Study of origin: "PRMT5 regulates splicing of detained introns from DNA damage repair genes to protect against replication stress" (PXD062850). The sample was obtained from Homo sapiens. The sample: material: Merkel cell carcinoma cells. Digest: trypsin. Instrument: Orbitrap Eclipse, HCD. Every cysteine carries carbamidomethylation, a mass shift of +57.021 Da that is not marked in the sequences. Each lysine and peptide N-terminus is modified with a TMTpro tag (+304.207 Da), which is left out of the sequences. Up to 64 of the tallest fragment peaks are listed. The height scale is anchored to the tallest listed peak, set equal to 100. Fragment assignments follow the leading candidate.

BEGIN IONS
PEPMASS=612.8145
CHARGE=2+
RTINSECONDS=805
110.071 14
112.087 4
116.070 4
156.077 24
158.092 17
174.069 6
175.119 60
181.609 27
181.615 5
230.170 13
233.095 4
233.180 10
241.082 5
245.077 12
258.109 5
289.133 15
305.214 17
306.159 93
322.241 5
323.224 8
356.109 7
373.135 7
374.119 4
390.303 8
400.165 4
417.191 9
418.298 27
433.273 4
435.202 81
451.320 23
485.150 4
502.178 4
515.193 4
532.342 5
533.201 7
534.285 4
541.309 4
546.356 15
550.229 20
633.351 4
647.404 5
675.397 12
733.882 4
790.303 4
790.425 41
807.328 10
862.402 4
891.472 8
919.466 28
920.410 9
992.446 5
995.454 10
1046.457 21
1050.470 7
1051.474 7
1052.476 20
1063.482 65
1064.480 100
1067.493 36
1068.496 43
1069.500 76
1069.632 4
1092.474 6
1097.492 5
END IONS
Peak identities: 175.12 y1; 306.16 y2; 435.20 y3; 550.23 y4; 807.33 y6; 418.30 b1; 546.36 b2; 675.40 b3; 790.43 b4; 919.47 b5; 158.09 y1-17; 289.13 y2-17; 417.19 y3-18; 533.20 y4-17; 790.30 y6-17; 390.30 a1; 647.40 a3; 891.47 a5; 245.08 internal ED; 258.11 internal QE; 356.11 internal EDE-18; 373.14 internal QED; 374.12 internal EDE; 502.18 internal QEDE; 112.09 imm(R-17); 305.21 whole tag
Call: LQEDEMR
ID confidence: 99%
Chemical formula: C44[13C]7H86N12[15N]2O18S
Intensity explained: 46%
Cleavages seen: 6 of 6
Protein match: UBX domain-containing protein 1 (UBXN1, Q04323)
Organism: Homo sapiens
Observed mass: 1223.614 Da
Order taken from the database: none